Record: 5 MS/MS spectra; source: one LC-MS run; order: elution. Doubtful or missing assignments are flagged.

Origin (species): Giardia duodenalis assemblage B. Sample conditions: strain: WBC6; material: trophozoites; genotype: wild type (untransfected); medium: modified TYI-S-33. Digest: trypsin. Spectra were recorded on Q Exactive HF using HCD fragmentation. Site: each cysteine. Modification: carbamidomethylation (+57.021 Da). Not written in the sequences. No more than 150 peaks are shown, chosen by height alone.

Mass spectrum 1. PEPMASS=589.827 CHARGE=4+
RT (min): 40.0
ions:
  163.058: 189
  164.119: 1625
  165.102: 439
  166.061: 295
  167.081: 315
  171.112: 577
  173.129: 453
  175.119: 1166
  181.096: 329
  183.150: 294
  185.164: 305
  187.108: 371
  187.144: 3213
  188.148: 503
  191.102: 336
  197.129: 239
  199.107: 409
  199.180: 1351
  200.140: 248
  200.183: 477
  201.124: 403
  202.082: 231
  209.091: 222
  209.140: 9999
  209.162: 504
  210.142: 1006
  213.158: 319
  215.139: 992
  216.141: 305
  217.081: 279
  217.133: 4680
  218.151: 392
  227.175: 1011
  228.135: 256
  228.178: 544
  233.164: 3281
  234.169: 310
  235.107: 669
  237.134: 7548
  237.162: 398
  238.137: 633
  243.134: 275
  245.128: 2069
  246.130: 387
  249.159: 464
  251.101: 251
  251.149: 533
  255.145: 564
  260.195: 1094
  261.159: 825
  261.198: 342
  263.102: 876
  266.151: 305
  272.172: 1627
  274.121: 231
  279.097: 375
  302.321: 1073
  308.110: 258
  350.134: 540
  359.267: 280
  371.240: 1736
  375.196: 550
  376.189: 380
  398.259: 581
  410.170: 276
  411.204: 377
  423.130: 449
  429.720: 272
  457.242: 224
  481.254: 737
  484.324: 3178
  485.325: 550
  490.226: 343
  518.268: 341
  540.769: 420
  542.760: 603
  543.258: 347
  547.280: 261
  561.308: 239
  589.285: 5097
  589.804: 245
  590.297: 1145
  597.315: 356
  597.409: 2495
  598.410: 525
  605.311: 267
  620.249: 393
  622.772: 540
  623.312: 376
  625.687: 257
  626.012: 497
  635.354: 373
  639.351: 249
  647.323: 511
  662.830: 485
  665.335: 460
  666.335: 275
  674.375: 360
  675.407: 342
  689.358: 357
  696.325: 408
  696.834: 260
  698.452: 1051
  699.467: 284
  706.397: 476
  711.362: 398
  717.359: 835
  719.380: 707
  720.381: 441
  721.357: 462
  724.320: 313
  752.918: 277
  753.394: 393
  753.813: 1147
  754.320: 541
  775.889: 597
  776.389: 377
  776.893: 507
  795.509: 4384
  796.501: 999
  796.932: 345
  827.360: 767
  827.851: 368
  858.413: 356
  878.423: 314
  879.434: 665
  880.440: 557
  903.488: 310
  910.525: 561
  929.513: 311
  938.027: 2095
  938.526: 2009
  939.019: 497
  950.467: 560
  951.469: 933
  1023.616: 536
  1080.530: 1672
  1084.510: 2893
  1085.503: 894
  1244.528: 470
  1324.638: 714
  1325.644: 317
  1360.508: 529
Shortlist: {"HVPFPSVSSHEKLDPTLIVPR isolated at M+1": "99%"}
Measured neutral mass: 2355.279 Da (M+1 peak)
Annotation:
  171.112 int(PT-CO)
  175.119 y1
  181.096 int(PT-H2O)
  185.164 int(IV-CO)
  187.108 int(SV)
  187.144 int(TL-CO)
  188.148 int(TL-CO) isotope
  197.129 int(VP)
  199.107 int(PT)
  199.180 int(LI-CO)
  200.183 int(LI-CO) isotope
  209.140 a2
  210.142 a2 isotope
  213.158 int(IV)
  215.139 int(TL)
  216.141 int(TL) isotope
  217.133 int(PF-CO)
  227.175 int(LI)
  237.134 b2
  238.137 b2 isotope
  245.128 int(PF)
  246.130 int(PF) isotope
  255.145 y2-NH3
  272.172 y2
  371.240 y3
  398.259 y7 2+
  481.254 b4
  484.324 y4
  485.325 y4 isotope
  597.409 y5
  598.410 y5 isotope
  625.687 y17 3+
  647.323 b6-H2O
  665.335 b6
  666.335 b6 isotope
  698.452 y6
  752.918 y13 2+
  795.509 y7
  910.525 y8
  929.513 y17-NH3 2+
  938.027 y17 2+
  938.526 y17 2+ isotope
  1023.616 y9

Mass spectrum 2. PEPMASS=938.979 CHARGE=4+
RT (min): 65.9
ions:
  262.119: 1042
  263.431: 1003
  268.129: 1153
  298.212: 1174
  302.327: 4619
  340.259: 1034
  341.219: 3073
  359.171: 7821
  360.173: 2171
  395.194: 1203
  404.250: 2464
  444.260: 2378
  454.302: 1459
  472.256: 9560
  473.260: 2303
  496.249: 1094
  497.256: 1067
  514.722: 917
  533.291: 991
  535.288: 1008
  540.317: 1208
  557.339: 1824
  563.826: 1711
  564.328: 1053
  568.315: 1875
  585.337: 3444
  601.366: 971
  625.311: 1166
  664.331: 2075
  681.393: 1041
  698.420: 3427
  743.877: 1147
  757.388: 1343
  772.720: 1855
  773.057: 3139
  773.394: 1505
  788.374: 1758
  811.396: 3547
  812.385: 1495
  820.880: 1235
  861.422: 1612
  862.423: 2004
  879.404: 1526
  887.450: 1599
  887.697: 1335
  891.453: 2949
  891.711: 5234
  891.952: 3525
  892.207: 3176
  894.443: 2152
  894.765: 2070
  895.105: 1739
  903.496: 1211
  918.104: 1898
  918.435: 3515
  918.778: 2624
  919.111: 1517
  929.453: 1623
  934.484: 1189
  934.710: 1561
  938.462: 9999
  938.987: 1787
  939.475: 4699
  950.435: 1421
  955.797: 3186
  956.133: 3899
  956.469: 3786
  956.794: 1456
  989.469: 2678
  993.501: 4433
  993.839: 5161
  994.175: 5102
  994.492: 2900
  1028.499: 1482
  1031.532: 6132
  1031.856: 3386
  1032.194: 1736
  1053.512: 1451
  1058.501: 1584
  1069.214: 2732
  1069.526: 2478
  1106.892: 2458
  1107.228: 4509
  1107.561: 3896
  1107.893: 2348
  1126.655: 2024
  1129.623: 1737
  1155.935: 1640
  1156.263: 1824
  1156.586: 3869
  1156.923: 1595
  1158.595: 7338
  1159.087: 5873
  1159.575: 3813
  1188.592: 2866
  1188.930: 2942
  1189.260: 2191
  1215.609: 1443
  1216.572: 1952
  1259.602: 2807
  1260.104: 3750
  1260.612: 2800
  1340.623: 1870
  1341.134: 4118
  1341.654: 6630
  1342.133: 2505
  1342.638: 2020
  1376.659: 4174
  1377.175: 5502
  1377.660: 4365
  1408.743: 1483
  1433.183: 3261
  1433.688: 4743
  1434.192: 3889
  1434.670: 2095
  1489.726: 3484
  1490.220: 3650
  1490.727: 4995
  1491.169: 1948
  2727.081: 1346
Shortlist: {"STPFNLILLAYSDPLKHLSHYCQQLFMESLGK isolated at M+2": "60%", "STPFN[Deamidated]LILLAYSDPLKHLSHYCQQLFMESLGK isolated at M+1": "40%"}
Measured neutral mass: 3751.887 Da (M+2 peak)
Annotation under the best match:
  268.129 b3-H2O
  298.212 int(LLA)
  340.259 int(LIL)
  341.219 int(NLI)
  359.171 int(PFN)
  360.173 int(PFN) isotope
  404.250 y4
  454.302 int(NLIL)
  472.256 int(PFNL)
  473.260 int(PFNL) isotope
  533.291 y5
  585.337 int(PFNLI)
  664.331 y6
  698.420 int(PFNLIL)
  772.720 y19 3+
  773.057 y19 3+ isotope
  773.394 y19 3+ 2nd isotope
  811.396 y7
  820.880 y13 2+
  891.453 y30 4+
  891.711 y30 4+ isotope
  894.443 y22 3+
  918.104 y23 3+
  918.435 y23 3+ isotope
  918.778 y23 3+ 2nd isotope
  919.111 y23 3+ 3rd isotope
  955.797 y24 3+
  956.133 y24 3+ isotope
  956.469 y24 3+ 2nd isotope
  989.469 y16 2+
  993.501 y25 3+
  993.839 y25 3+ isotope
  994.175 y25 3+ 2nd isotope
  1053.512 y17 2+
  1106.892 y28 3+
  1107.228 y28 3+ isotope
  1107.561 y28 3+ 2nd isotope
  1107.893 y28 3+ 3rd isotope
  1155.935 y29 3+
  1156.263 y29 3+ isotope
  1158.595 y19 2+
  1159.087 y19 2+ isotope
  1259.602 y21 2+
  1260.104 y21 2+ isotope
  1260.612 y21 2+ 2nd isotope
  1340.623 y11
  1341.134 y22 2+
  1341.654 b23-NH3 2+
  1376.659 y23 2+
  1433.183 y24 2+
  1433.688 y24 2+ isotope
  1434.192 y24 2+ 2nd isotope
  1489.726 y25 2+
  1490.220 y25 2+ isotope
  1490.727 y25 2+ 2nd isotope

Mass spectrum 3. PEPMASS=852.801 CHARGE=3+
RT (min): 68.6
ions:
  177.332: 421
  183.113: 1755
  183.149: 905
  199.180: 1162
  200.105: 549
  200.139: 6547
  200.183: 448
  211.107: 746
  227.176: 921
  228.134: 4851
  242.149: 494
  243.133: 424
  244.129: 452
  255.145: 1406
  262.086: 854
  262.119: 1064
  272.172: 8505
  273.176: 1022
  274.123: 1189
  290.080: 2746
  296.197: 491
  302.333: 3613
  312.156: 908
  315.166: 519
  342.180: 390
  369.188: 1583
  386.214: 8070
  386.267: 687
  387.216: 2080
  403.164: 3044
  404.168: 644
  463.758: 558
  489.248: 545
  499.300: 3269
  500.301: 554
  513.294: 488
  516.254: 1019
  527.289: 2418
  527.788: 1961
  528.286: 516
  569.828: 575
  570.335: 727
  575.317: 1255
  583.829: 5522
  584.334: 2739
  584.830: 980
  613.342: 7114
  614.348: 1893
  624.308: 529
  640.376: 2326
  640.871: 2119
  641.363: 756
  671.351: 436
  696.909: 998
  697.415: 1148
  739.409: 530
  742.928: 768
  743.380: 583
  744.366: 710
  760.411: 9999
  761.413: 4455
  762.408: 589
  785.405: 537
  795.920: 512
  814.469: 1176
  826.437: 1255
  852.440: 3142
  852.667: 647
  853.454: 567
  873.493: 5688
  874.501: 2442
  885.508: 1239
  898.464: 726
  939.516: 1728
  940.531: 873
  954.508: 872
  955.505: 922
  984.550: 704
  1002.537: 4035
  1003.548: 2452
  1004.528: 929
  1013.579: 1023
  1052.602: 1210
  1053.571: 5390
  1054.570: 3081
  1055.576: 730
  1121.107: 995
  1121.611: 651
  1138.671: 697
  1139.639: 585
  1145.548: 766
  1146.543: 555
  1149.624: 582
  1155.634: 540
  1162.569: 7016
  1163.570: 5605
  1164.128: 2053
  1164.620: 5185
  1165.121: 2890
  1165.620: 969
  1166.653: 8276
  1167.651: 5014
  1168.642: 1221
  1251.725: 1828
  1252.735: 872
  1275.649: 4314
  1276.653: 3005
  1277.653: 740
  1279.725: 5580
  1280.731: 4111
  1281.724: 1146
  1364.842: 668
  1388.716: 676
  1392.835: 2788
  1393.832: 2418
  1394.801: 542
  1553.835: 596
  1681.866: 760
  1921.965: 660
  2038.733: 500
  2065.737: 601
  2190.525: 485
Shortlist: {"NLSSGERPIVLILCELFNINPR isolated at M+2": "99%"}
Measured neutral mass: 2555.381 Da (M+2 peak)
Annotation:
  199.180 int(LI-CO)
  200.139 a2
  211.107 b2-NH3
  227.176 int(LI)
  228.134 b2
  243.133 int(EL)
  255.145 y2-NH3
  262.086 int(CE-CO)
  262.119 int(FN)
  272.172 y2
  273.176 y2 isotope
  274.123 int(LC)
  290.080 int(CE)
  315.166 b3
  342.180 int(NIN)
  369.188 y3-NH3
  386.214 y3
  387.216 y3 isotope
  403.164 int(LCE)
  404.168 int(LCE) isotope
  489.248 int(FNIN)
  499.300 y4
  500.301 y4 isotope
  527.289 b10 2+
  527.788 b10 2+ isotope
  528.286 b10 2+ 2nd isotope
  575.317 b11-NH3 2+
  583.829 b11 2+
  584.334 b11 2+ isotope
  584.830 b11 2+ 2nd isotope
  613.342 y5
  614.348 y5 isotope
  640.376 b12 2+
  696.909 b13 2+
  697.415 b13 2+ isotope
  743.380 y6-NH3
  744.366 b7
  760.411 y6
  761.413 y6 isotope
  873.493 y7
  874.501 y7 isotope
  954.508 b9
  955.505 b9 isotope
  1002.537 y8
  1003.548 y8 isotope
  1053.571 b10
  1054.570 b10 isotope
  1055.576 b10 2nd isotope
  1145.548 y9-NH3
  1146.543 y9-NH3 isotope
  1149.624 b11-NH3
  1162.569 y9
  1163.570 y9 isotope
  1164.128 y20 2+
  1166.653 b11
  1167.651 b11 isotope
  1275.649 y10
  1276.653 y10 isotope
  1277.653 y10 2nd isotope
  1279.725 b12
  1280.731 b12 isotope
  1281.724 b12 2nd isotope
  1392.835 b13
  1393.832 b13 isotope

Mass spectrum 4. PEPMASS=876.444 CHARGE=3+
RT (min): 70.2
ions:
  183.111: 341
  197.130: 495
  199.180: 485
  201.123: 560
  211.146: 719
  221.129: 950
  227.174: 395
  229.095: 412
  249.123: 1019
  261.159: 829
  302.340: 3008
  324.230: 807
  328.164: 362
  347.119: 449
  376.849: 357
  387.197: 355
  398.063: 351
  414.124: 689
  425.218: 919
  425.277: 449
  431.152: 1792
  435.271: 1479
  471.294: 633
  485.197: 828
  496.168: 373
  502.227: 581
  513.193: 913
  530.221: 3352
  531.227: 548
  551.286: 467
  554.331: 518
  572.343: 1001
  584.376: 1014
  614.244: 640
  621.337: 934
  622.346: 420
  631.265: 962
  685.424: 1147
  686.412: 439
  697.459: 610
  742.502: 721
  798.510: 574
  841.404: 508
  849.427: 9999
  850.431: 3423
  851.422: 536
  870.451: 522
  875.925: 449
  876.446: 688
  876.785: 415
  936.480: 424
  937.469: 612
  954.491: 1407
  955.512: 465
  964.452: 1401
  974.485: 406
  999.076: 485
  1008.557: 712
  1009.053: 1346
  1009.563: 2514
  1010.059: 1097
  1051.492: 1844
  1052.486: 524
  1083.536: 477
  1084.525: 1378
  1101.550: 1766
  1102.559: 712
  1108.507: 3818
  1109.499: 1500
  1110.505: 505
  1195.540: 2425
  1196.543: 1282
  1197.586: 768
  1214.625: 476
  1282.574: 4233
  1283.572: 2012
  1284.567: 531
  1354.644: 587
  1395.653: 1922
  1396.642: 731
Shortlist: {"DSNNVTP[Oxidation]LLFILSSGSDPMADLFR isolated at M+2": "90%"}
Measured neutral mass: 2626.310 Da (M+2 peak)
Annotation:
  183.111 int(VT-H2O)
  199.180 int(LL-CO)
  201.123 int(VT)
  227.174 int(LL)
  229.095 int(NN)
  261.159 int(LF)
  328.164 int(NNV)
  347.119 int(SGSD)
  414.124 b4-NH3
  425.218 y7 2+
  431.152 b4
  435.271 y3
  502.227 a5
  513.193 b5-NH3
  530.221 b5
  531.227 b5 isotope
  614.244 b6-NH3
  621.337 y5
  622.346 y5 isotope
  631.265 b6
  849.427 y7
  850.431 y7 isotope
  964.452 y8
  1051.492 y9
  1108.507 y10
  1195.540 y11
  1196.543 y11 isotope
  1282.574 y12
  1283.572 y12 isotope
  1284.567 y12 2nd isotope
  1395.653 y13

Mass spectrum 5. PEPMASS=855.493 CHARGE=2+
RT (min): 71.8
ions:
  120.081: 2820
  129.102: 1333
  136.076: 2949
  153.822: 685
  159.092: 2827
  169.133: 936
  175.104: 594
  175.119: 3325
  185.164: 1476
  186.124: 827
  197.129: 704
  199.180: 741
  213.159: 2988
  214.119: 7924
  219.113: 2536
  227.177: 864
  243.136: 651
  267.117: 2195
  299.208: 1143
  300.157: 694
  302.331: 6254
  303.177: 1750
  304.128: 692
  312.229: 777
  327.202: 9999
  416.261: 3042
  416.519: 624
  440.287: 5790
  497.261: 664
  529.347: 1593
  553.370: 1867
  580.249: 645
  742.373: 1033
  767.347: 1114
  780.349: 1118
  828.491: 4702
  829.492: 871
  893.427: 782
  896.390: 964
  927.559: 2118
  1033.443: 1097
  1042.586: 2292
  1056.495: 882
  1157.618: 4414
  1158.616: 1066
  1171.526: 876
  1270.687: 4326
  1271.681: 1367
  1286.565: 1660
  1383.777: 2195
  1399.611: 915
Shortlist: {"[Carbamyl]-AVILLDDVGELILQR": "85%", "something unlisted": "15%"}
Measured neutral mass: 1708.971 Da
Annotation:
  175.119 y1
  185.164 int(VI-CO)
  186.124 a2
  199.180 int(IL-CO)
  213.159 int(VI)
  214.119 b2
  227.177 int(IL)
  243.136 int(EL)
  299.208 a3
  300.157 int(GEL)
  303.177 y2
  327.202 b3
  416.261 y3
  440.287 b4
  529.347 y4
  553.370 b5
  828.491 y7
  829.492 y7 isotope
  927.559 y8
  1042.586 y9
  1157.618 y10
  1158.616 y10 isotope
  1270.687 y11
  1271.681 y11 isotope
  1383.777 y12